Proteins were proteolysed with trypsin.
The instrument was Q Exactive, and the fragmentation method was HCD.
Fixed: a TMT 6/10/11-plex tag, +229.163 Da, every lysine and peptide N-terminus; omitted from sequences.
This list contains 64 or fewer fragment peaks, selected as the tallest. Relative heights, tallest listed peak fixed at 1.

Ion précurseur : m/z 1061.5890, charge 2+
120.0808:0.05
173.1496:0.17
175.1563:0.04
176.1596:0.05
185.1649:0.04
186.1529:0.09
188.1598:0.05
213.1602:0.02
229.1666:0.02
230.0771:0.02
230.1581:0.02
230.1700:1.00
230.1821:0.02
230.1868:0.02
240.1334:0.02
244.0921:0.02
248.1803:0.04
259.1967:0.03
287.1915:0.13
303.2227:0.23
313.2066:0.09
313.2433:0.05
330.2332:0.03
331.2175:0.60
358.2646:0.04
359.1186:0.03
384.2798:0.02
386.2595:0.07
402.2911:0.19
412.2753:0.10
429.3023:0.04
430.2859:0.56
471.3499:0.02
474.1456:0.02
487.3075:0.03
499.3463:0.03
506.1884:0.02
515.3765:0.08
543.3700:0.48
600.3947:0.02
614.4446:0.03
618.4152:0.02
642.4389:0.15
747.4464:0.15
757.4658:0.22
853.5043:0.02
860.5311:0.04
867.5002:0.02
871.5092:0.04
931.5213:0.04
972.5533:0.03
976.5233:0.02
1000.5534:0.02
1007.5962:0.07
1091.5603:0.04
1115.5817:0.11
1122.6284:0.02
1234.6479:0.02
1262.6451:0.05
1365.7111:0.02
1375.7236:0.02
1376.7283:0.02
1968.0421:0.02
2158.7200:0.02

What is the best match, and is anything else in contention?
1) TVLVDNEDFLKELE (prob. 99%)

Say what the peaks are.
120.08 Imm-F, 185.16 int. VL-CO, 213.16 int. VL, 230.08 int. DN, 230.17 cleaved tag, 244.09 int. NE, 303.22 a1+, 331.22 b1+, 359.12 int. DNE, 402.29 a2+, 412.28 b2-H2O+, 430.29 b2+, 471.35 int. LK, 474.15 int. DNED, 487.31 int. KE, 506.19 int. NEDF, 515.38 a3+, 543.37 b3+, 600.39 int. LKE, 614.44 a4+, 618.42 int. FLK, 642.44 b4+, 747.45 y4+, 757.47 b5+, 853.50 b6-H2O+, 860.53 y5+, 871.51 b6+, 931.52 b12++, 972.55 a7+, 1000.55 b7+, 1007.60 y6+, 1115.58 b8+, 1122.63 y7+, 1234.65 y8-NH3+, 1262.65 b9+, 1365.71 y9+, 1375.72 b10+, 1376.73 b10+ isotope

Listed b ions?
b1, b2, b3, b4, b5, b6, b7, b8, b9, b10 and b12.

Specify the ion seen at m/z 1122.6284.
You are looking at y7+ at m/z 1122.6284, which corresponds to the last 7 residues (DFLKELE), charge 1+.